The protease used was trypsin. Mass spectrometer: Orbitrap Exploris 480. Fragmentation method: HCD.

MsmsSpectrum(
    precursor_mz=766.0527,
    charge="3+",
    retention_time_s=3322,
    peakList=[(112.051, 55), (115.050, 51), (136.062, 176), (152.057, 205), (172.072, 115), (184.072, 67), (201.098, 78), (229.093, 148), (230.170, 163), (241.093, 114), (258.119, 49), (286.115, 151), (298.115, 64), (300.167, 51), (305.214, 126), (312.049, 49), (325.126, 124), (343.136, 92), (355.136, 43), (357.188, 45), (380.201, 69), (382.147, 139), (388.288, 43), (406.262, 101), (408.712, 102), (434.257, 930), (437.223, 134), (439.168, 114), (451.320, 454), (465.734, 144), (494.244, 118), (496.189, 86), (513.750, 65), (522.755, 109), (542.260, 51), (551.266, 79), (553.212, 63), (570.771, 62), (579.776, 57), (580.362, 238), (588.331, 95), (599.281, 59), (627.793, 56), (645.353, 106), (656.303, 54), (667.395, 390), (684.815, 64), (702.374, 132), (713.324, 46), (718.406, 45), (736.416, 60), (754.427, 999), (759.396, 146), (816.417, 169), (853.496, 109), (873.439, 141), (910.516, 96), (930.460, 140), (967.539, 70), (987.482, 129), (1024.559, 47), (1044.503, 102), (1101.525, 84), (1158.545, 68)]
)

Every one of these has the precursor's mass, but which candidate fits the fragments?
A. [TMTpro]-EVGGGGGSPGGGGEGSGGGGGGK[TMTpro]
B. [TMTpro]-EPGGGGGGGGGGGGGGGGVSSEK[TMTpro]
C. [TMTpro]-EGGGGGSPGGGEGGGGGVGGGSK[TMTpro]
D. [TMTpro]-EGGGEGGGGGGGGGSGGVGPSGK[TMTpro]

[TMTpro]-EPGGGGGGGGGGGGGGGGVSSEK[TMTpro], labeled B.

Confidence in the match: secure, 99%
Identified fragments:
GG internal 115.050
GGG internal 172.072
GGGG internal 229.093
tag ion 305.214
a_1 406.262
b_1 434.257
y_1 451.320
y_2 580.362
b_3 588.331
b_4 645.353
y_3 667.395
b_5 702.374
y_4-H2O 736.416
y_4 754.427
b_6 759.396
b_7 816.417
y_5 853.496
b_8 873.439
y_6 910.516
b_9 930.460
y_7 967.539
b_10 987.482
y_8 1024.559
b_11 1044.503
b_12 1101.525
b_13 1158.545